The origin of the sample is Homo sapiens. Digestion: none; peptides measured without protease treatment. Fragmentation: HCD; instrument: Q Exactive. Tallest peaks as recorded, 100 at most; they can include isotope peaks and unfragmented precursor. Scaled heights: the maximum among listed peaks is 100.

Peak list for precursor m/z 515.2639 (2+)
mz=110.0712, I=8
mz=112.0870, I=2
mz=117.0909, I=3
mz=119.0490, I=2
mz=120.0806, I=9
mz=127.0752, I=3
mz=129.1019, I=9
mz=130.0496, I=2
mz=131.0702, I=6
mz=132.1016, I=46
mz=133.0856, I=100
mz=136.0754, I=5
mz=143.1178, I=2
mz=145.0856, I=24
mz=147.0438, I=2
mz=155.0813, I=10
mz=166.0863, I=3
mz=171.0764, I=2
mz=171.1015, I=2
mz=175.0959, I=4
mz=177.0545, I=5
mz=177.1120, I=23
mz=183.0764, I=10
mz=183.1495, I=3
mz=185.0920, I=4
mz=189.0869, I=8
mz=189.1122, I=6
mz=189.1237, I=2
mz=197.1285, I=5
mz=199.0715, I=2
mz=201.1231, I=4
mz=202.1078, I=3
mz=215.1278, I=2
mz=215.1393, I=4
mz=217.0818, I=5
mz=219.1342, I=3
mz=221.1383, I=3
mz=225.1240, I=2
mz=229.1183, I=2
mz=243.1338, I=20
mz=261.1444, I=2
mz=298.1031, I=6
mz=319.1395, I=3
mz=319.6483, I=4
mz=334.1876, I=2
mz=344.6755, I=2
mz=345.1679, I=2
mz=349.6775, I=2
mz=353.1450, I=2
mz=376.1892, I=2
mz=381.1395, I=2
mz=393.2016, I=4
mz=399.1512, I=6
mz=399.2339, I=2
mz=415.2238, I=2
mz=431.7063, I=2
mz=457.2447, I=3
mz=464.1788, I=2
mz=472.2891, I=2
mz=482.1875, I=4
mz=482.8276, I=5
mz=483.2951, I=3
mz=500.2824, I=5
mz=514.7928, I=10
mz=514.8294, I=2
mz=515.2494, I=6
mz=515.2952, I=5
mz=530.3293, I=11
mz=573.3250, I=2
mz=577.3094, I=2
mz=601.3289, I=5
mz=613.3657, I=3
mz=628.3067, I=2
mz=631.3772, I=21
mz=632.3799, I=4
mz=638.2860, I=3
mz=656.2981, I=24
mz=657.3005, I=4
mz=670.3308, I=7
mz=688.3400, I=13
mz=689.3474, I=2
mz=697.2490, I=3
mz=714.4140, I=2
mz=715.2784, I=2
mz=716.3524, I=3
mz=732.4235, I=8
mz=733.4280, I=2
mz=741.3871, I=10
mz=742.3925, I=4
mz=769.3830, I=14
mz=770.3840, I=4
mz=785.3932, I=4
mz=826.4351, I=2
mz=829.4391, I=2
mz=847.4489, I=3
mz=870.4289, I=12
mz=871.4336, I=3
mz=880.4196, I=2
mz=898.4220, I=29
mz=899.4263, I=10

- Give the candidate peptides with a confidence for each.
  1. [Gln->pyro-Glu]-QADTTRLEL (secure)

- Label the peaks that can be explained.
  m/z 132.10: y1
m/z 261.14: y2
m/z 530.33: y4
m/z 631.38: y5
m/z 732.42: y6
m/z 847.45: y7
m/z 183.08: b2
m/z 298.10: b3
m/z 399.15: b4
m/z 656.30: b6
m/z 769.38: b7
m/z 898.42: b8
m/z 243.13: y2-H2O
m/z 613.37: y5-H2O
m/z 714.41: y6-H2O
m/z 829.44: y7-H2O
m/z 415.22: y7-H2O++
m/z 381.14: b4-H2O
m/z 482.19: b5-H2O
m/z 638.29: b6-H2O
m/z 319.65: b6-H2O++
m/z 376.19: b7-H2O++
m/z 880.42: b8-H2O
m/z 155.08: a2
m/z 628.31: a6
m/z 741.39: a7
m/z 870.43: a8
m/z 399.23: int RLE
m/z 472.29: int TTRL
m/z 500.28: int TRLE
m/z 112.09: immonium R-NH3
m/z 632.38: y5 isotope
m/z 657.30: b6 isotope
m/z 733.43: y6 isotope
m/z 742.39: a7 isotope
m/z 770.38: b7 isotope
m/z 871.43: a8 isotope
m/z 899.43: b8 isotope